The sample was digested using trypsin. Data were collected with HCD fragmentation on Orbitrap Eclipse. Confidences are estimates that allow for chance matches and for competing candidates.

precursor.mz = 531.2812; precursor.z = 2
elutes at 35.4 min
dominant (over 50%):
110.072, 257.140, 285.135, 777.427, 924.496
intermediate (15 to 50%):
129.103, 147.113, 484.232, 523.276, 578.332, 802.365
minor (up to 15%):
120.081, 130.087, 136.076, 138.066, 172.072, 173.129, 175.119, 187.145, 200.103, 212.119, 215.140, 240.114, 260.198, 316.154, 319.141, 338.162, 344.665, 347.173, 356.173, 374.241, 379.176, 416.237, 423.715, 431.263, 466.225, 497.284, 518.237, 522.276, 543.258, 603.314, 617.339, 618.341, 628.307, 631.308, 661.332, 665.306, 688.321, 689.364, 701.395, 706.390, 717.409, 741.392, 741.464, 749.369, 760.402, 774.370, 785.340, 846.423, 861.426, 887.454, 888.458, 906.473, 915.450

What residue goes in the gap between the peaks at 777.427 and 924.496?
The spacing comes out at 147.069. That corresponds to phenylalanine (F), residue mass 147.068.

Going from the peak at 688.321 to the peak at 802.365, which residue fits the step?
The distance between the peaks is 114.044, which fits the residue mass of asparagine (N), 114.043.

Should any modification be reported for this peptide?
No, none.

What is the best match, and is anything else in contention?
HFAQFGNIK
ID confidence: very strong

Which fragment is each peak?
147.11 [y1], 260.20 [y2], 374.24 [y3], 431.26 [y4], 578.33 [y5], 706.39 [y6], 777.43 [y7], 924.50 [y8], 285.14 [b2], 356.17 [b3], 484.23 [b4], 316.15 [b5++], 688.32 [b6], 344.67 [b6++], 802.37 [b7], 915.45 [b8], 129.10 [y1-H2O], 130.09 [y1-NH3], 689.36 [y6-NH3], 760.40 [y7-NH3], 338.16 [b3-H2O], 466.23 [b4-H2O], 785.34 [b7-NH3], 257.14 [a2], 774.37 [a7], 887.45 [a8], 522.28 [precursor-H2O++], 172.07 [internal-GN], 200.10 [internal-AQ], 319.14 [internal-FGN], 347.17 [internal-FAQ], 110.07 [imm(H)], 120.08 [imm(F)], 888.46 [a8 isotope]

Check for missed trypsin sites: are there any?
No site was missed.